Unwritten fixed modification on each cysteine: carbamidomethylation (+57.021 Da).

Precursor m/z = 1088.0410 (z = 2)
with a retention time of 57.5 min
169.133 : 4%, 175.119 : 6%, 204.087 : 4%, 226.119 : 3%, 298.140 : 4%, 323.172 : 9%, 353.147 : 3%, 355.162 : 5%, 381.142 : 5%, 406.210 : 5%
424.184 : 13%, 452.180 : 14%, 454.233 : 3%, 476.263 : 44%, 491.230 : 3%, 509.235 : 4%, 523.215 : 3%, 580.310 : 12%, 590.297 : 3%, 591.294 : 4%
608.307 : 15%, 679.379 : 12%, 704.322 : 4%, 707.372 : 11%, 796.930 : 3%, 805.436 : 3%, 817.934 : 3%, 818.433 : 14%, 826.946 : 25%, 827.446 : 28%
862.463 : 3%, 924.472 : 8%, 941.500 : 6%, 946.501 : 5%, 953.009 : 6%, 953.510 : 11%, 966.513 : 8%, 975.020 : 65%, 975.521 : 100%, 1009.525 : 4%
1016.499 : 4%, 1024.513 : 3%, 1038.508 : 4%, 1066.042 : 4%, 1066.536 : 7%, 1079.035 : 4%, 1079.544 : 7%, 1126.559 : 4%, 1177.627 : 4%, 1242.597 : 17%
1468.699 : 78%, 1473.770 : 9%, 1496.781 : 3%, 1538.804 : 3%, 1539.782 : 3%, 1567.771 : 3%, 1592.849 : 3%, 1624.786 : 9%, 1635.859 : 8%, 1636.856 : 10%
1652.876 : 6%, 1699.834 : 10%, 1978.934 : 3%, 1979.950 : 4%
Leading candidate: VPGPAEGVPEPEAAAVAEEAER, 90%
Mods: none
Formula: C93H147N25O35
Theoretical neutral mass: 2174.0491 Da
Precursor mass error: +8.4 ppm
From protein: Transmembrane protein 132A isoform X1 (TMEM132A, A0A6J2BX97)
Protein's organism: Zalophus californianus
Neutral mass: 2174.067 Da
Peak annotations:
169.133 : 4% = a2, 175.119 : 6% = y1, 204.087 : 4% = unassigned, 226.119 : 3% = internal-GPA, 298.140 : 4% = internal-PAE, 323.172 : 9% = internal-PGPA, 353.147 : 3% = unassigned, 355.162 : 5% = internal-GPAE, 381.142 : 5% = unassigned, 406.210 : 5% = unassigned
424.184 : 13% = unassigned, 452.180 : 14% = unassigned, 454.233 : 3% = internal-PAEGV, 476.263 : 44% = unassigned, 491.230 : 3% = unassigned, 509.235 : 4% = internal-PGPAEG, 523.215 : 3% = unassigned, 580.310 : 12% = a7, 590.297 : 3% = b7-H2O, 591.294 : 4% = unassigned
608.307 : 15% = b7, 679.379 : 12% = a8, 704.322 : 4% = y6, 707.372 : 11% = b8, 796.930 : 3% = unassigned, 805.436 : 3% = unassigned, 817.934 : 3% = unassigned, 818.433 : 14% = unassigned, 826.946 : 25% = unassigned, 827.446 : 28% = unassigned
862.463 : 3% = unassigned, 924.472 : 8% = unassigned, 941.500 : 6% = unassigned, 946.501 : 5% = unassigned, 953.009 : 6% = unassigned, 953.510 : 11% = unassigned, 966.513 : 8% = unassigned, 975.020 : 65% = unassigned, 975.521 : 100% = unassigned, 1009.525 : 4% = unassigned
1016.499 : 4% = y10, 1024.513 : 3% = unassigned, 1038.508 : 4% = y21 2+, 1066.042 : 4% = unassigned, 1066.536 : 7% = unassigned, 1079.035 : 4% = precursor-H2O 2+, 1079.544 : 7% = precursor-H2O 2+ isotope, 1126.559 : 4% = unassigned, 1177.627 : 4% = unassigned, 1242.597 : 17% = y12
1468.699 : 78% = y14, 1473.770 : 9% = unassigned, 1496.781 : 3% = unassigned, 1538.804 : 3% = unassigned, 1539.782 : 3% = unassigned, 1567.771 : 3% = y15, 1592.849 : 3% = unassigned, 1624.786 : 9% = y16, 1635.859 : 8% = unassigned, 1636.856 : 10% = unassigned
1652.876 : 6% = unassigned, 1699.834 : 10% = unassigned, 1978.934 : 3% = y20, 1979.950 : 4% = y20 isotope

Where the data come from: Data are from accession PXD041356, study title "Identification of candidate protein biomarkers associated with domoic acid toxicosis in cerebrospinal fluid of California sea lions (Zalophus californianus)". The sample comes from Zalophus californianus. Recorded for this sample: material: cerebrospinal fluid; setting: stranded animals in rehabilitation, collected post-mortem. Digestion: trypsin. Note that the instrument was Orbitrap Fusion Lumos.